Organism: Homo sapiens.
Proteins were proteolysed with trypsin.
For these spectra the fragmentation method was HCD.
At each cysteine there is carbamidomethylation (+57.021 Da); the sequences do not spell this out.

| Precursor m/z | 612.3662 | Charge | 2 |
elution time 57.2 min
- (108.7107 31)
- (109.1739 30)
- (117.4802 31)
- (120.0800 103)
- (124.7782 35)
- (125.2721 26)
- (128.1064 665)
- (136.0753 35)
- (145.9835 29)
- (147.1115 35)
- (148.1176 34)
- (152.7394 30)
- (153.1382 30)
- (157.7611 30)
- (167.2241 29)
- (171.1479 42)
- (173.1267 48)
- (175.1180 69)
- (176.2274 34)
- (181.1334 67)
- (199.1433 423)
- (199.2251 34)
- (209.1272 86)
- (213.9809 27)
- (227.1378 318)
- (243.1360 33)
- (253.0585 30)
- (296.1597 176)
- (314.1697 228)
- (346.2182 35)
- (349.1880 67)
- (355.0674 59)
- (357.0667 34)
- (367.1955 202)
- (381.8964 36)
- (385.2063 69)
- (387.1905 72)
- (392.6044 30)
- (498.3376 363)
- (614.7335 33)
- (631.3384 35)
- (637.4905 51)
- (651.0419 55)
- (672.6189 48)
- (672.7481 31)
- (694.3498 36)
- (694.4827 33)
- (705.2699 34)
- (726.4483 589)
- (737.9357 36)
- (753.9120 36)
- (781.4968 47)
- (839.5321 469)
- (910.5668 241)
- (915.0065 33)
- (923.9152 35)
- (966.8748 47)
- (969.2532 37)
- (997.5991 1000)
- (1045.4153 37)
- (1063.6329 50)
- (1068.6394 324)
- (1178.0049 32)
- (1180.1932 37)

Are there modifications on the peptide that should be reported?
Yes, as follows: acetylation on the N-terminus.

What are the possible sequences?
[Acetyl]-LASALDLPLLR [probable]

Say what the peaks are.
175.12 y1, 498.34 y4, 726.45 y6, 839.53 y7, 910.57 y8, 997.60 y9, 1068.64 y10, 227.14 b2, 314.17 b3, 385.21 b4, 209.13 b2-H2O, 296.16 b3-H2O, 367.20 b4-H2O, 128.11 a1, 199.14 a2